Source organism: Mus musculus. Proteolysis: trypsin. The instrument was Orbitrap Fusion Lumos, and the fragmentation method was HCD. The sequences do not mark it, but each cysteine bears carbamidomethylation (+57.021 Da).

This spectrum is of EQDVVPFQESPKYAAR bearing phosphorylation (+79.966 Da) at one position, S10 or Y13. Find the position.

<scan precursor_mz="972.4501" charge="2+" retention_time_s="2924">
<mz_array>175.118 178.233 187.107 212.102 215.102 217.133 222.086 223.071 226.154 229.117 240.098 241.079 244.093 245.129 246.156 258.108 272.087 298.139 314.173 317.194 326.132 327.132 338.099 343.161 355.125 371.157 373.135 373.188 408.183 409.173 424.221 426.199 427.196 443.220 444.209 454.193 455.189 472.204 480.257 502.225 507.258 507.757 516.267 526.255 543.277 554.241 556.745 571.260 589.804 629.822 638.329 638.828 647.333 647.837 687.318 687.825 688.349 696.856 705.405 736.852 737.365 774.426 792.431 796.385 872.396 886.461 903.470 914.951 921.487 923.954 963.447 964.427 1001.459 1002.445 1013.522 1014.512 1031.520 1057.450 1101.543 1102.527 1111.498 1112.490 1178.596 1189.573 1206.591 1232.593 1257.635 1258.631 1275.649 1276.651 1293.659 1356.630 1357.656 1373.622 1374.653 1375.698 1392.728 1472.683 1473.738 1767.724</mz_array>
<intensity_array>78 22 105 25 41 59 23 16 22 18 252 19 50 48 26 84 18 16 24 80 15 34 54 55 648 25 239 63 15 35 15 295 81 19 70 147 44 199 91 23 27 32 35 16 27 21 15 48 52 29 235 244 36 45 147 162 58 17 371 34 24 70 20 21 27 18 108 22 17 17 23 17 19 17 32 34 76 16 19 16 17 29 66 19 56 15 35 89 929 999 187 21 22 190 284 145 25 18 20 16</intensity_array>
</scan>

S10 carries the modification: EQDVVPFQES[Phospho]PKYAAR. The ions y(4) at 480.257 and y(6) at 705.405 fit S10 and not Y13.

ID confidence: 0.99
Peak labels: y(1) 175.118 | internal DV-CO 187.107 | internal DV 215.102 | internal PF-CO 217.133 | internal PK 226.154 | b(2)-H2O 240.098 | b(2)-NH3 241.079 | internal QD 244.093 | internal PF 245.129 | y(2) 246.156 | b(2) 258.108 | internal DVV 314.173 | y(3) 317.194 | internal QDV 343.161 | b(3)-H2O 355.125 | b(3) 373.135 | internal PFQ 373.188 | a(4) 444.209 | b(4)-H2O 454.193 | b(4) 472.204 | y(4) 480.257 | y(9)-H3PO4 2+ 516.267 | b(5)-NH3 554.241 | y(9)-NH3 2+ 556.745 | y(10)-H3PO4 2+ 589.804 | y(11)-H3PO4 2+ 638.329 | y(11)-H3PO4 2+ M+1 638.828 | y(11) 2+ 687.318 | y(11) 2+ M+1 687.825 | y(6) 705.405 | y(12) 2+ 736.852 | y(7)-H3PO4 774.426 | y(7) 872.396 | y(8)-H3PO4 903.470 | prec-H2O 2+ 963.447 | y(9)-H3PO4 1031.520 | y(9)-H2O 1111.498 | y(9)-NH3 1112.490 | y(10)-H3PO4 1178.596 | y(11)-H3PO4 1275.649 | y(11)-H3PO4 M+1 1276.651 | y(11) 1373.622 | y(12) 1472.683